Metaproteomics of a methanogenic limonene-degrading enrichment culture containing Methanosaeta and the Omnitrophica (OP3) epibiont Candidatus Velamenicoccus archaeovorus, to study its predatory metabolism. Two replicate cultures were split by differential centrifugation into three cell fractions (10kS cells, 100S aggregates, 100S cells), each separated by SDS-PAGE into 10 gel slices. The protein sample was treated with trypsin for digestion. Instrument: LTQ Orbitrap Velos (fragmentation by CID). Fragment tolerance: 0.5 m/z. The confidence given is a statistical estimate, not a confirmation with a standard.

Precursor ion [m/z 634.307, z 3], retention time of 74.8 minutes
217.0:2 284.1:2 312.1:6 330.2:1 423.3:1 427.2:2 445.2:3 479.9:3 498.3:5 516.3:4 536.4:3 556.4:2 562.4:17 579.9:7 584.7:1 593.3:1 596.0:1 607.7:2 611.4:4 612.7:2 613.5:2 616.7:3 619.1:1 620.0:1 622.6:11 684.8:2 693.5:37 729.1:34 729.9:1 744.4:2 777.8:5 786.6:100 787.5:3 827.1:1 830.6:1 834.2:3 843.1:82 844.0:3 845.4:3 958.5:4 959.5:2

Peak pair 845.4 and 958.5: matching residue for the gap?
Observed 113.1, residue mass 113.1, matched to leucine or isoleucine (L/I).

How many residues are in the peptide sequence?
Length: 17 residues.

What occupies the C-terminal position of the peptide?
That is arginine (R).

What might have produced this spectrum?
DTLDALNSILTDMHEGR
P(correct): 99%
Competing matches: none close

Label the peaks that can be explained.
- b2, 217.0
- b3-18, 312.1
- b3, 330.2
- b4-18, 427.2
- b4, 445.2
- y8^2, 479.9
- b5, 516.3
- y9^2, 536.4
- y15^3, 562.4
- y12^2, 693.5
- y13^2, 729.1
- y14^2, 786.6
- y15^2, 843.1
- y7, 845.4
- y8, 958.5
- y8+i, 959.5

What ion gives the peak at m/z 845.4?
The ion y7 gives the peak at m/z 845.4; it corresponds to the last 7 residues (TDMHEGR), charge 1+.

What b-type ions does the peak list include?
b2, b3, b4 and b5.

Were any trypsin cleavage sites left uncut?
None.

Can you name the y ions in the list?
y7, y8, y9, y12, y13, y14 and y15.